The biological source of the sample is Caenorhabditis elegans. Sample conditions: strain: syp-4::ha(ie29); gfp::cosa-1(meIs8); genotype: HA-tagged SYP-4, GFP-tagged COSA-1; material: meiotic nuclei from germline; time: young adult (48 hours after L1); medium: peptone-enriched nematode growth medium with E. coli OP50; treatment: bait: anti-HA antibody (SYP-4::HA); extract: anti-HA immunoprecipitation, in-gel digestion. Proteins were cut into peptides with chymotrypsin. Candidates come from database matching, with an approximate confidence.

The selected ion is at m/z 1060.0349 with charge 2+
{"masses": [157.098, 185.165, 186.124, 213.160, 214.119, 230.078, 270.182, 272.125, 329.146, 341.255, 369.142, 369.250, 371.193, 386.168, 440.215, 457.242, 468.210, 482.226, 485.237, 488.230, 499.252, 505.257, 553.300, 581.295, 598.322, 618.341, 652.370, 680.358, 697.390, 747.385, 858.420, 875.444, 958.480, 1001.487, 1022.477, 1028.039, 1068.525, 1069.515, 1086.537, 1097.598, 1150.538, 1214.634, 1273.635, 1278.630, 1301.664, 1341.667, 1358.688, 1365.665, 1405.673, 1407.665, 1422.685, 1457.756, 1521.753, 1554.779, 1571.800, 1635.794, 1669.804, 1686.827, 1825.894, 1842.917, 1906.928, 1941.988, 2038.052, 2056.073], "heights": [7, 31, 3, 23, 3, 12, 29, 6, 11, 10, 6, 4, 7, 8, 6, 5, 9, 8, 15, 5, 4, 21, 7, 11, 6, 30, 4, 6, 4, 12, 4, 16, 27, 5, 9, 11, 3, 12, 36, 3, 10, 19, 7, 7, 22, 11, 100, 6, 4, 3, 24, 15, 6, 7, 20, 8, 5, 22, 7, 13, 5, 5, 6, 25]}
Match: LVGVDNVGSKQM[Oxidation]QEIRQAM
Conf.: confident
Calculated monoisotopic mass: 2118.0562 Da; Precursor mass error: -0.4 ppm; Intensity explained: 77%; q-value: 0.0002; Protein match: Large ribosomal subunit protein uL10 (rplp-0, Q93572); Organism: Caenorhabditis elegans; Measured neutral mass: 2118.055 Da; Specificity: one end was not made by the enzyme
Interpreted peaks: 505.26 (y(4)); 618.34 (y(5) +I); 747.39 (y(6) +E); 875.44 (y(7) +Q); 1022.48 (y(8) +M[Oxidation]); 1150.54 (y(9) +Q); 1278.63 (y(10) +K); 1365.67 (y(11) +S); 1422.69 (y(12) +G); 1521.75 (y(13) +V); 1635.79 (y(14) +N); 1906.93 (y(17) +GVD); 213.16 (b(2) +LV); 270.18 (b(3) +G); 369.25 (b(4) +V); 598.32 (b(6) +DN); 697.39 (b(7) +V); 1097.60 (b(11)); 488.23 (y(4)-17); 858.42 (y(7)-17); 958.48 (y(8)-64); 1086.54 (y(9)-64); 1214.63 (y(10)-64); 1301.66 (y(11)-64); 1358.69 (y(12)-64); 1405.67 (y(12)-17); 1457.76 (y(13)-64); 1571.80 (y(14)-64); 1686.83 (y(15)-64); 1842.92 (y(17)-64); 1941.99 (y(18)-64); 581.30 (b(6)-17); 680.36 (b(7)-17); 185.17 (a(2)); 341.26 (a(4)); 1028.04 (parent-64(2+)); 272.13 (internal GVD); 329.15 (internal VDN); 371.19 (internal QEI); 386.17 (internal GVDN)